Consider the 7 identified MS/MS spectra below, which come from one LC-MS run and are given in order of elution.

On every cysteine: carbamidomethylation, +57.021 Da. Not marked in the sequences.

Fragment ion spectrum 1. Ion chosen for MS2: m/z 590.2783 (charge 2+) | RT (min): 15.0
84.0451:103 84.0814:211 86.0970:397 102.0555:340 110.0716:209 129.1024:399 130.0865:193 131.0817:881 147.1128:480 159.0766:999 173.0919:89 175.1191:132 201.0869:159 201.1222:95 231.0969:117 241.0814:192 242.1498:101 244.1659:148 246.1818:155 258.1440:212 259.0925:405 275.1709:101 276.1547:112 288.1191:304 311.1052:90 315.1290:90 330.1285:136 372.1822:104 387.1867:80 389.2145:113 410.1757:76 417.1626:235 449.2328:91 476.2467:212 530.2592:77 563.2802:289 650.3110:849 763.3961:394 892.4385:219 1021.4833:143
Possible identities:
* SAEELSSSNQK: 99%
Species: Caenorhabditis elegans
Termini: one end was not made by the enzyme
Fragment ions: 147.1128 -> y1+, 275.1709 -> y2+, 389.2145 -> y3+, 476.2467 -> y4+, 563.2802 -> y5+, 650.3110 -> y6+, 763.3961 -> y7+, 892.4385 -> y8+, 1021.4833 -> y9+, 159.0766 -> b2+, 288.1191 -> b3+, 417.1626 -> b4+, 129.1024 -> y1-H2O+, 130.0865 -> y1-NH3+, 258.1440 -> y2-NH3+, 131.0817 -> a2+, 173.0919 -> int. AE-CO, 201.0869 -> int. AE, 201.1222 -> int. LS, 231.0969 -> int. EE-CO, 241.0814 -> int. EE-H2O, 259.0925 -> int. EE, 330.1285 -> int. AEE, 84.0451 -> imm(E-H2O), 84.0814 -> imm(K-NH3), 86.0970 -> imm(L/I), 102.0555 -> imm(E)

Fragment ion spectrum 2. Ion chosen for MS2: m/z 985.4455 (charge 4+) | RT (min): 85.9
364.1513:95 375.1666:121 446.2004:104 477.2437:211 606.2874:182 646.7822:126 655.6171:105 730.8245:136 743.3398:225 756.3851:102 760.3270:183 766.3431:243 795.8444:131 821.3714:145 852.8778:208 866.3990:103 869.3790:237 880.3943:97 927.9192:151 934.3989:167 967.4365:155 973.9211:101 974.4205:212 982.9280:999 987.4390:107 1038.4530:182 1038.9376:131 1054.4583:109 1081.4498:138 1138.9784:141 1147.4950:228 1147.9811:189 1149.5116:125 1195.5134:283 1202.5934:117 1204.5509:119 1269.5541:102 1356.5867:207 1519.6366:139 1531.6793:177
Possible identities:
* SEFEGYRPN[+0.9840]GGPPAAISNQPYNAYSNTSSHHETSNR at M+1: 90%
Species: Caenorhabditis elegans
Fragment ions: 477.2437 -> y4+, 606.2874 -> y5+, 743.3398 -> y6+, 880.3943 -> y7+, 967.4365 -> y8+, 1054.4583 -> y9+, 1269.5541 -> y11+, 1356.5867 -> y12+, 1519.6366 -> y13+, 760.3270 -> y13++, 795.8444 -> y14++, 852.8778 -> y15++, 934.3989 -> y16++, 982.9280 -> y17++, 655.6171 -> y17+++, 1147.4950 -> y20++, 364.1513 -> b3+, 869.3790 -> b7+, 1081.4498 -> b9+, 1195.5134 -> b11+, 646.7822 -> b12++, 730.8245 -> b14++, 1531.6793 -> b15+, 766.3431 -> b15++, 866.3990 -> b17++, 987.4390 -> b19++, 973.9211 -> y17-H2O++, 974.4205 -> y17-NH3++, 1038.4530 -> y18-NH3++, 1138.9784 -> y20-NH3++, 375.1666 -> int. PYN, 446.2004 -> int. PYNA

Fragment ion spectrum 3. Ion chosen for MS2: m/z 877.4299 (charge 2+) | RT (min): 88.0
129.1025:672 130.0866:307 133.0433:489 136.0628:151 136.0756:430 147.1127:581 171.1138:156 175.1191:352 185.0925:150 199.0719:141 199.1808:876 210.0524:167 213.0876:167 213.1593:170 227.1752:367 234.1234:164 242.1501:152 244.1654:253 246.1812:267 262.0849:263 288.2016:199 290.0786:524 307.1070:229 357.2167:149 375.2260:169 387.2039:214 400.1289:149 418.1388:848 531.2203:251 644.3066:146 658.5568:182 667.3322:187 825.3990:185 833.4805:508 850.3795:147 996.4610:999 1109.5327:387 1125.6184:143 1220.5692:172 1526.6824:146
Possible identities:
* LICEQIGNGTYEEVK at M+1: 99%
Species: Caenorhabditis elegans
Fragment ions: 147.1127 -> y1+, 246.1812 -> y2+, 375.2260 -> y3+, 667.3322 -> y5+, 825.3990 -> y7+, 996.4610 -> y9+, 1526.6824 -> y13+, 227.1752 -> b2+, 387.2039 -> b3+, 644.3066 -> b5+, 129.1025 -> y1-H2O+, 130.0866 -> y1-NH3+, 357.2167 -> y3-H2O+, 1220.5692 -> y11-NH3+, 199.1808 -> a2+, 171.1138 -> int. IG, 242.1501 -> int. QI, 262.0849 -> int. CE-CO, 290.0786 -> int. CE, 400.1289 -> int. CEQ-H2O, 418.1388 -> int. CEQ, 531.2203 -> int. ICEQ, 133.0433 -> imm(C(cam)), 136.0756 -> imm(Y)

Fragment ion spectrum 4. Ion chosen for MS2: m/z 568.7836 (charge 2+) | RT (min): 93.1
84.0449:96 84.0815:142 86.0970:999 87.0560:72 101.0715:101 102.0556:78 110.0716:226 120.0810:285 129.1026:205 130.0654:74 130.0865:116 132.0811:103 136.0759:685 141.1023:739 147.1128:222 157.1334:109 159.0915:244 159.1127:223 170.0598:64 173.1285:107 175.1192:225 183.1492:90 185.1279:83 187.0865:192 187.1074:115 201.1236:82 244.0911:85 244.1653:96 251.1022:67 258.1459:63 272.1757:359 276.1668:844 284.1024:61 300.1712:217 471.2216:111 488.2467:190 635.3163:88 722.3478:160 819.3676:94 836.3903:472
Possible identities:
* LWNSFPDTR at M+1: 99%
Species: Caenorhabditis elegans
Fragment ions: 175.1192 -> y1+, 276.1668 -> y2+, 488.2467 -> y4+, 635.3163 -> y5+, 722.3478 -> y6+, 836.3903 -> y7+, 300.1712 -> b2+, 471.2216 -> y4-NH3+, 819.3676 -> y7-NH3+, 272.1757 -> a2+, 86.0970 -> imm(L/I), 87.0560 -> imm(N), 120.0810 -> imm(F), 159.0915 -> imm(W)

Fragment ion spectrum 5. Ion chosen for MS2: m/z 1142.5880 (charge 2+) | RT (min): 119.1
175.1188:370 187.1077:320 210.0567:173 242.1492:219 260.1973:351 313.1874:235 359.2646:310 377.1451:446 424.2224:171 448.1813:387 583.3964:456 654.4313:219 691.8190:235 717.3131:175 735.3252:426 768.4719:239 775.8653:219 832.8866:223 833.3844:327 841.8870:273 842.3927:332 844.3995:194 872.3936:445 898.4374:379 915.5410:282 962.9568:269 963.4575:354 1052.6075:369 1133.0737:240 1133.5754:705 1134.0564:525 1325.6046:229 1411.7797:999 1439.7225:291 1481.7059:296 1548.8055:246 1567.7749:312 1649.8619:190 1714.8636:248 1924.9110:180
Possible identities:
* QLAQQFQEEEHFNAPVIVR at M+1: 99%
Species: Caenorhabditis elegans
Fragment ions: 175.1188 -> y1+, 583.3964 -> y5+, 654.4313 -> y6+, 768.4719 -> y7+, 915.5410 -> y8+, 1052.6075 -> y9+, 1439.7225 -> y12+, 1567.7749 -> y13+, 1714.8636 -> y14+, 242.1492 -> b2+, 313.1874 -> b3+, 424.2224 -> b4-NH3+, 841.8870 -> b14-H2O++, 1133.0737 -> p-H2O++, 1133.5754 -> p-NH3++, 842.3927 -> b14-H2O++ iso1

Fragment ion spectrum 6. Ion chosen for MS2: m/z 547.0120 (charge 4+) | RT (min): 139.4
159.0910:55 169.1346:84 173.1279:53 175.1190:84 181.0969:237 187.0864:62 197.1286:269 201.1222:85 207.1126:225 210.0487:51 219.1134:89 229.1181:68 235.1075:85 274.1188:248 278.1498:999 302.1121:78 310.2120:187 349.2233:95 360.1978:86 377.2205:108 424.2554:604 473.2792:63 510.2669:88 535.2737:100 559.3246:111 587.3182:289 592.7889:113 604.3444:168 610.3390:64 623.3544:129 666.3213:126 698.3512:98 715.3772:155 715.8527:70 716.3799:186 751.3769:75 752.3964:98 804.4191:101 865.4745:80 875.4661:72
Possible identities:
* DWSFFAVFDGHAGHHIANR at M+1: 99%
Species: Caenorhabditis elegans
Fragment ions: 175.1190 -> y1+, 360.1978 -> y3+, 473.2792 -> y4+, 610.3390 -> y5+, 804.4191 -> y7+, 875.4661 -> y8+, 535.2737 -> y10++, 592.7889 -> y11++, 666.3213 -> y12++, 715.8527 -> y13++, 751.3769 -> y14++, 302.1121 -> b2+, 274.1188 -> a2+, 159.0910 -> imm(W)

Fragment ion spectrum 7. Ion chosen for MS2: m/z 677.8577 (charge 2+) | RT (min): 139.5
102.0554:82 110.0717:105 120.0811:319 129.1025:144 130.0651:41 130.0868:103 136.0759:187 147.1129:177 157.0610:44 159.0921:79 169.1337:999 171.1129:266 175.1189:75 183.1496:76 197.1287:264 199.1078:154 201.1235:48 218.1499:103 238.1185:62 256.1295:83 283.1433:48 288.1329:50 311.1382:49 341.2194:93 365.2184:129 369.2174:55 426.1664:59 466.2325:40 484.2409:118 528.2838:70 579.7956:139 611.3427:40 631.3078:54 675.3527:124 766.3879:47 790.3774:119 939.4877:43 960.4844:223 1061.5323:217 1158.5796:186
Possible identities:
* PVPTGIDFYFAK: 99%
Species: Caenorhabditis elegans
Fragment ions: 147.1129 -> y1+, 218.1499 -> y2+, 365.2184 -> y3+, 528.2838 -> y4+, 675.3527 -> y5+, 790.3774 -> y6+, 960.4844 -> y8+, 1061.5323 -> y9+, 1158.5796 -> y10+, 579.7956 -> y10++, 197.1287 -> b2+, 129.1025 -> y1-H2O+, 130.0868 -> y1-NH3+, 201.1235 -> y2-NH3+, 169.1337 -> a2+, 171.1129 -> int. GI, 199.1078 -> int. PT, 238.1185 -> int. PTG-H2O, 256.1295 -> int. PTG, 283.1433 -> int. FY-CO, 311.1382 -> int. FY, 426.1664 -> int. DFY, 484.2409 -> int. PTGID, 631.3078 -> int. PTGIDF, 120.0811 -> imm(F), 136.0759 -> imm(Y)

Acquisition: Species in the dataset: Caenorhabditis elegans and Homo sapiens. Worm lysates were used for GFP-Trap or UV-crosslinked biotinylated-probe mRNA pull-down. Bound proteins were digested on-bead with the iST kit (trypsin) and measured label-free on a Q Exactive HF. Enzyme: trypsin. Instrument = Q Exactive HF; fragmentation = HCD.